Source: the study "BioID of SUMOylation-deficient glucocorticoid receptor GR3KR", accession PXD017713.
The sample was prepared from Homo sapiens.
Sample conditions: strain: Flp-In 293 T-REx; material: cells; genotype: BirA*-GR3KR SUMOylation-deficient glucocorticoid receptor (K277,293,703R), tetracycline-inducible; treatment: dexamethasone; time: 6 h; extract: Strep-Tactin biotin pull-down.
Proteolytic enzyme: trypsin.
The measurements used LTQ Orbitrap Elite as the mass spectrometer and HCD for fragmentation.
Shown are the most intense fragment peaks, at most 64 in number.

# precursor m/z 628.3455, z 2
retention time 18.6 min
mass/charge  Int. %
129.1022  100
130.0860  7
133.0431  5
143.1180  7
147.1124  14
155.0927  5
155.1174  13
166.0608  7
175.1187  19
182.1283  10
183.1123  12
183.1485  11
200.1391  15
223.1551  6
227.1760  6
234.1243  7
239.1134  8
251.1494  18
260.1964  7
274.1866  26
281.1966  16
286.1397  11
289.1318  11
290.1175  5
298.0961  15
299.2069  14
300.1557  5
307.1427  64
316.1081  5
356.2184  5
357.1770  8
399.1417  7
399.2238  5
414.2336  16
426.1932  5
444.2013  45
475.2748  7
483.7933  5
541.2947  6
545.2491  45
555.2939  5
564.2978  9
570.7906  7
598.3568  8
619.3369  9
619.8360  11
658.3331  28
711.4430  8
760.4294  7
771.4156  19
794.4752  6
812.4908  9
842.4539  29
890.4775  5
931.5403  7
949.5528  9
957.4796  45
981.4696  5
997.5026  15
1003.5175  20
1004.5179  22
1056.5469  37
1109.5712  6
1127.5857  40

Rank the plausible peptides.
{"KAVDALLTHC[Carbamidomethyl]K": "99%"}

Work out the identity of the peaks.
- 129.1022: y1-H2O
- 130.0860: y1-NH3
- 133.0431: Imm-C(cam)
- 147.1124: y1
- 182.1283: b2-H2O
- 183.1123: b2-NH3
- 200.1391: b2
- 227.1760: LL internal
- 239.1134: TH internal
- 281.1966: b3-H2O
- 286.1397: AVD internal
- 289.1318: y2-H2O
- 290.1175: y2-NH3
- 298.0961: HC[Carbamidomethyl] internal
- 299.2069: b3
- 300.1557: DAL internal
- 307.1427: y2
- 357.1770: AVDA internal
- 399.1417: THC[Carbamidomethyl] internal
- 399.2238: VDAL internal
- 414.2336: b4
- 426.1932: y3-H2O
- 444.2013: y3
- 475.2748: b9(2+)
- 545.2491: y4
- 555.2939: b10(2+)
- 564.2978: y10(2+)
- 598.3568: b6
- 619.3369: precursor-H2O(2+)
- 619.8360: precursor-NH3(2+)
- 658.3331: y5
- 711.4430: b7
- 771.4156: y6
- 794.4752: b8-H2O
- 812.4908: b8
- 842.4539: y7
- 931.5403: b9-H2O
- 949.5528: b9
- 957.4796: y8
- 1056.5469: y9
- 1109.5712: b10
- 1127.5857: y10

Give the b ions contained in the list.
b2, b3, b4, b6, b7, b8, b9 and b10.

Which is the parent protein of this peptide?
Ribosomal L1 domain-containing protein 1 (RSL1D1, O76021), residues 38 to 48.